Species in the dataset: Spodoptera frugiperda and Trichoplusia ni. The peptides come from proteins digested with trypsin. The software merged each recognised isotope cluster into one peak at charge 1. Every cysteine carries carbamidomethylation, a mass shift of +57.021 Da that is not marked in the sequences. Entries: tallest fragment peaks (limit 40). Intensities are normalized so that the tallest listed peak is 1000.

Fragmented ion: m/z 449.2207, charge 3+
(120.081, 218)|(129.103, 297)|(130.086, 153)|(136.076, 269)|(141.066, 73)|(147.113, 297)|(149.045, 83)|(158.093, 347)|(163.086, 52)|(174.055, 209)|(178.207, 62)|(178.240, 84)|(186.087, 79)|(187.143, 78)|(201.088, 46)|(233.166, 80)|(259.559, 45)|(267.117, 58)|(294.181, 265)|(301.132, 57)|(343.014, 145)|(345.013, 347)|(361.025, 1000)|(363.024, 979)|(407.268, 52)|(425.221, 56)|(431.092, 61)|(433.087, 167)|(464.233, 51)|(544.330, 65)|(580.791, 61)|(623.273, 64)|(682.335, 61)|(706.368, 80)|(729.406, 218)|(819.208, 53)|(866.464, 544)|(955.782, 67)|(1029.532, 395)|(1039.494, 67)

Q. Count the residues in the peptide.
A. Length: 11 residues.

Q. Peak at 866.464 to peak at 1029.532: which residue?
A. The interval measures 163.068 and matches tyrosine (Y), residue mass 163.063.

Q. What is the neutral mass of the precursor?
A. Neutral mass = 3 × (m/z − 1.00728) = 1344.640 Da.

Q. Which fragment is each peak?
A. 147.113 -> y1 | 294.181 -> y2 | 407.268 -> y3 | 544.330 -> y4 | 729.406 -> y6 | 866.464 -> y7 | 1029.532 -> y8 | 580.791 -> y9²⁺ | 186.087 -> b2 | 129.103 -> y1-H2O | 130.086 -> y1-NH3 | 425.221 -> y7-NH3²⁺ | 158.093 -> a2 | 301.132 -> int. YH | 120.081 -> Imm-F | 136.076 -> Imm-Y

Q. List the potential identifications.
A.
1) NAMYHNAHLFK, 0.99

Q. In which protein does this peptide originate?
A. type I protein arginine methyltransferase (LOC113492473, A0A7E5VBR4, Trichoplusia ni), residues 63 to 73.

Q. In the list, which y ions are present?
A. y1, y2, y3, y4, y6, y7, y8 and y9.

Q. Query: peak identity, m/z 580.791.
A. You are looking at y9²⁺ at m/z 580.791, which corresponds to the last 9 residues (MYHNAHLFK), charge 2+.